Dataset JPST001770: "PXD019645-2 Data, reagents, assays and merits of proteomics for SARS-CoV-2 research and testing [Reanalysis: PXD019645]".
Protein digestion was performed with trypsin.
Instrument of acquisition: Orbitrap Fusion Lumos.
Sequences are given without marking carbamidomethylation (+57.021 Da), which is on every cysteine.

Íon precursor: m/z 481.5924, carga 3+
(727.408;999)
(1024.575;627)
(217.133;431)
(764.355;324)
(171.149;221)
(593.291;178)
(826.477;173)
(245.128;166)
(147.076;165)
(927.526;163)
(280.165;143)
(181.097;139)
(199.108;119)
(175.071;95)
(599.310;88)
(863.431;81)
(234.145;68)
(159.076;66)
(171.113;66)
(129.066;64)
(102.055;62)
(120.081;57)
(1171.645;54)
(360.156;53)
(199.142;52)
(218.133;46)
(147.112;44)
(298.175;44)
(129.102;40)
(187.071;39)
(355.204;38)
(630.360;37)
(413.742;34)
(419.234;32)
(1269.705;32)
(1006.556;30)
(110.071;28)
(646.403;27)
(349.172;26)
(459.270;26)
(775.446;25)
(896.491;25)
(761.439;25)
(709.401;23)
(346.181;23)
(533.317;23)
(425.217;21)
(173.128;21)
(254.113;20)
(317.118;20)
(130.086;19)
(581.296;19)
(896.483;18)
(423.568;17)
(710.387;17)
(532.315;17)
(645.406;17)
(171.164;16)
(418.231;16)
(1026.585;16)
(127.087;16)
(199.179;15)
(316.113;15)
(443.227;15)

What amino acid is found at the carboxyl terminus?
Lysine (K).

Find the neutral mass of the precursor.
That works out to 1441.755 Da: (m/z − 1.00728) × 3.

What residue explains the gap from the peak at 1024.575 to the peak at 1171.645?
Gap: 147.070 | Match: phenylalanine (F) | Residue mass: 147.068

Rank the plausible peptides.
SSPFPTVPTRPEK - confident

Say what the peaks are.
102.06 (imm. E), 120.08 (imm. F), 129.10 (y1-H2O), 130.09 (y1-NH3), 147.08 (a2), 147.11 (y1), 171.11 (PT-CO internal), 175.07 (b2), 181.10 (PT-H2O internal), 199.11 (PT internal), 217.13 (PF-CO internal), 245.13 (PF internal), 254.11 (b3-H2O), 280.17 (PTV-H2O internal), 298.18 (PTV internal), 413.74 (y7++), 423.57 (y11+++), 443.23 (PFPT internal), 630.36 (y5), 709.40 (y6-H2O), 710.39 (y6-NH3), 727.41 (y6), 826.48 (y7), 927.53 (y8), 1024.58 (y9), 1171.65 (y10)